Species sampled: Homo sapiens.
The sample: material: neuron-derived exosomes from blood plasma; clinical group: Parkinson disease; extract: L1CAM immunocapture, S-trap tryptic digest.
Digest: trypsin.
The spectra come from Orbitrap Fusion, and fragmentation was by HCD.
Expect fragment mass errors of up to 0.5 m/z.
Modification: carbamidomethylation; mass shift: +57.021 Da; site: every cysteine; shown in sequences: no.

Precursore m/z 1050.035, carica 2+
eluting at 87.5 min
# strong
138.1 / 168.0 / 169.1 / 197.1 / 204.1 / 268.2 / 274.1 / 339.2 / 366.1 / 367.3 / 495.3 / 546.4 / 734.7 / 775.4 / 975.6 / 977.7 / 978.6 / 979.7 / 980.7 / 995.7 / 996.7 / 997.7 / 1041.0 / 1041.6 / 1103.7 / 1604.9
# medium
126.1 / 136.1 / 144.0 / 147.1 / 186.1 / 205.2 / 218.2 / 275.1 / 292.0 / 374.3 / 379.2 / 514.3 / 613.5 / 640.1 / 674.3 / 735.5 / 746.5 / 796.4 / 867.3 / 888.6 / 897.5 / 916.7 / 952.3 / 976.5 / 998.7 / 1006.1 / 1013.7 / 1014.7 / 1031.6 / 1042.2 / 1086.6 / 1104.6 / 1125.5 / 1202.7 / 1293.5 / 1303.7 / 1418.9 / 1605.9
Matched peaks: 996.7: b10+, 268.2: b3+, 367.3: b4+, 197.1: b2+, 495.3: b5+, 1103.7: y11+, 775.4: y8+, 1041.0: p-H2O++, 975.6: y10+, 1604.9: y16+, 997.7: b10+ isotope, 546.4: y6+, 374.3: y4+, 1303.7: y13+, 674.3: y7+, 952.3: y19++, 796.4: b8+, 1418.9: y14+, 1104.6: y11+ isotope, 888.6: y9+, 1605.9: y16+ isotope, 147.1: y1+, 897.5: b9+, 218.2: y2+, 1202.7: y12+, 976.5: y10+ isotope, 1086.6: y11-NH3+, 916.7: y18++
Top candidate: PVAVQGEDTVQSLTQGDGVAK, near certain
Modified residues: none | Calculated monoisotopic mass: 2098.0542 Da | Share of listed intensity explained: 44% | Bonds covered: 16 of 20 | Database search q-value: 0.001 | Organism: Homo sapiens | Neutral mass: 2098.055 Da | Order not shown by the fragments: P1-V2, G6-E7, G16-D17, G18-V19